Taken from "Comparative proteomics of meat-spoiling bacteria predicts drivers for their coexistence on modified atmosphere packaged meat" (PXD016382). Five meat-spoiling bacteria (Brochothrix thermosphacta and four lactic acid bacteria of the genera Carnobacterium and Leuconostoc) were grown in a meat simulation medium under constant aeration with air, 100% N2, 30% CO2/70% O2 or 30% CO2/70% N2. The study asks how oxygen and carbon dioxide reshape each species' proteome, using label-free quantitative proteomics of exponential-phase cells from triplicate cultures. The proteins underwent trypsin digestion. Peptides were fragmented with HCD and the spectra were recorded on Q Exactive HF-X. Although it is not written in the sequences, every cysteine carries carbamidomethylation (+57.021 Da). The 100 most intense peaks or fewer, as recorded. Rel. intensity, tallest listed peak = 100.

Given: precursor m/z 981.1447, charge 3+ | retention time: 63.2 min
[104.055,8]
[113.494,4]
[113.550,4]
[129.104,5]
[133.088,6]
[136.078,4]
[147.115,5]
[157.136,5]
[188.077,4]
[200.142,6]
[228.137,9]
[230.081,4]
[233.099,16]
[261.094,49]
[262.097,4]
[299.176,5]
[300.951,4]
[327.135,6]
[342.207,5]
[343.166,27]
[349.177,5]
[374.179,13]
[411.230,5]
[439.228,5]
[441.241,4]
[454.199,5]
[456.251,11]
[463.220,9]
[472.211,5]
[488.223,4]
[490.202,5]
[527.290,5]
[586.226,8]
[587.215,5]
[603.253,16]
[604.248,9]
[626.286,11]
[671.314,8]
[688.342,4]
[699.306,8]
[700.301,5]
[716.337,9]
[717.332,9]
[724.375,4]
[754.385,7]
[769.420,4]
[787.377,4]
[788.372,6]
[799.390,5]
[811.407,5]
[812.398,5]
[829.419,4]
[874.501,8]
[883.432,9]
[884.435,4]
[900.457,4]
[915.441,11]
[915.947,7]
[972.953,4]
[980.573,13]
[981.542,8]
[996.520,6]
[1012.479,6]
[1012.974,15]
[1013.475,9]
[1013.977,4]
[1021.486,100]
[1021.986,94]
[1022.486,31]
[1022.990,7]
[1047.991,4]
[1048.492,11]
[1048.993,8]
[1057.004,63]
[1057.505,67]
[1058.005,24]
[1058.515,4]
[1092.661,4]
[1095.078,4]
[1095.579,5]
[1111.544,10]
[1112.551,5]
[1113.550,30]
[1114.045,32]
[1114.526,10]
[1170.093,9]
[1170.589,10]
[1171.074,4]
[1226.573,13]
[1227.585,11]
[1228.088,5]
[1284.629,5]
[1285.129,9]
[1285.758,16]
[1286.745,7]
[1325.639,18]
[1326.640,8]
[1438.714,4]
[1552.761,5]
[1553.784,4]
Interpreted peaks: 147.115 y1 +K; 349.177 y3 +SD; 463.220 y4 +N; 626.286 y5 +Y; 754.385 y6 +K; 883.432 y7 +E; 996.520 y8 +I; 1111.544 y9 +D; 1325.639 y11 +VD; 1438.714 y12 +I; 1552.761 y13 +N; 915.441 y15^2 +NY; 972.953 y16^2 +D; 1021.486 y17^2 +P; 1057.004 y18^2 +A; 1113.550 y19^2 +L; 1170.093 y20^2 +L; 1284.629 y22^2 +ND; 261.094 b2 +ME; 374.179 b3 +L; 488.223 b4 +N; 603.253 b5 +D; 716.337 b6 +L; 829.419 b7 +L; 900.457 b8 +A; 1226.573 b11 +PDN; 129.104 y1-H2O; 1012.479 y17-H2O^2; 1012.974 y17-NH3^2; 1047.991 y18-H2O^2; 1048.492 y18-NH3^2; 586.226 b5-NH3; 699.306 b6-NH3; 811.407 b7-H2O; 812.398 b7-NH3; 233.099 a2; 688.342 a6; 200.142 internal LN-CO; 228.137 internal LN; 230.081 internal ND; 327.135 internal PDN; 342.207 internal DLL; 343.166 internal LND; 456.251 internal LNDL; 472.211 internal ELND; 490.202 internal PDNY; 604.248 internal PDNYN; 717.332 internal PDNYNI; 104.055 M immonium; 136.078 Y immonium; 262.097 b2 M+1; 884.435 y7 M+1; 915.947 y15^2 M+1; 1013.475 y17-NH3^2 M+1; 1013.977 y17-NH3^2 M+2; 1021.986 y17^2 M+1; 1022.486 y17^2 M+2; 1022.990 y17^2 M+3; 1048.993 y18-NH3^2 M+1; 1057.505 y18^2 M+1; 1058.005 y18^2 M+2; 1058.515 y18^2 M+3; 1112.551 y9 M+1; 1114.045 y19^2 M+1; 1170.589 y20^2 M+1; 1227.585 b11 M+1; 1285.129 y22^2 M+1; 1326.640 y11 M+1
Possible sequences:
1. MELNDLLAPDNYNIVDDIEKYNSDK (0.99)
Modifications: none | Chemical formula: C127H197N31O47S | Precursor mass error: +14.4 ppm | Measured neutral mass: 2940.412 Da | Order not shown by the fragments: M1-E2, V15-D16, S23-D24